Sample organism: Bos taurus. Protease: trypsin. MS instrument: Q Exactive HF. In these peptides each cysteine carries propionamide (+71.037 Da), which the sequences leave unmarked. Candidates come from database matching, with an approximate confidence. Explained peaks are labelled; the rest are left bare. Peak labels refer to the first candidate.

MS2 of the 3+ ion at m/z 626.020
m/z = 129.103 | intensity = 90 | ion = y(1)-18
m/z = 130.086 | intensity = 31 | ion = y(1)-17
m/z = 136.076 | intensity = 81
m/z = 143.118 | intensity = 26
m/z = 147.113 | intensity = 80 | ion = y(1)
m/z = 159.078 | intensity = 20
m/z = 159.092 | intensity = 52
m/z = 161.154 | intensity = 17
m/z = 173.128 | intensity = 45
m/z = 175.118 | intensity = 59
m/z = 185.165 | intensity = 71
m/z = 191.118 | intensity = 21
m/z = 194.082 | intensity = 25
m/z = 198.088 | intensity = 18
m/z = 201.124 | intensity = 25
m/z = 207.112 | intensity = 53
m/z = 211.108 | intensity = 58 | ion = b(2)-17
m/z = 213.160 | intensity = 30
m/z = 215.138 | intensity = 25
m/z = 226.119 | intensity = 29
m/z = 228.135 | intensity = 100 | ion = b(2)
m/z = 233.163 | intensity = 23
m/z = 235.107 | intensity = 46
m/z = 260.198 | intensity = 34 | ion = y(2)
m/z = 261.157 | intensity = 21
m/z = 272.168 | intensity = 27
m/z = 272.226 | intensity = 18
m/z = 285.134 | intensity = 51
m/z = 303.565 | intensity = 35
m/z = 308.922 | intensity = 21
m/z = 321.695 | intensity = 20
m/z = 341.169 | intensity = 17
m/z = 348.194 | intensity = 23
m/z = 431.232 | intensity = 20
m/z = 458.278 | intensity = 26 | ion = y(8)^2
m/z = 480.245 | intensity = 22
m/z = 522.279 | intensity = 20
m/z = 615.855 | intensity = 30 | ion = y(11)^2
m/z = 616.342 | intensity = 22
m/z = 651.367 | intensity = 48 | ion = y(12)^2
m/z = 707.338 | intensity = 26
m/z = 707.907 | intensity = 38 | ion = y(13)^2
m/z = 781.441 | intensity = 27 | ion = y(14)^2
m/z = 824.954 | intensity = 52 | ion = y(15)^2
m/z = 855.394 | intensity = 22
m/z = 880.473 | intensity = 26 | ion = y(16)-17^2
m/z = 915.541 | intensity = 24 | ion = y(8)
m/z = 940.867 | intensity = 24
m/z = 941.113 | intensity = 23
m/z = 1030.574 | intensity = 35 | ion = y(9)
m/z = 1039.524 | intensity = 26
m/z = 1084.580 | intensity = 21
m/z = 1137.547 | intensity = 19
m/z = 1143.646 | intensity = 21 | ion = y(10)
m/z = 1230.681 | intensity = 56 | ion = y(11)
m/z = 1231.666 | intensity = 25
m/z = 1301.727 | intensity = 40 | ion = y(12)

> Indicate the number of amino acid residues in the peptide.
17 residues long.

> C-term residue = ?
That is lysine (K).

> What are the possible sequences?
VQSFLASLDGEKLEVLK
Estimated confidence: almost certain, 99%

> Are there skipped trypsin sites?
After K12; 1 in total.

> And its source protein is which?
Family with sequence similarity 114 member A1 (FAM114A1, A0A3Q1NHI6), residues 374 to 390.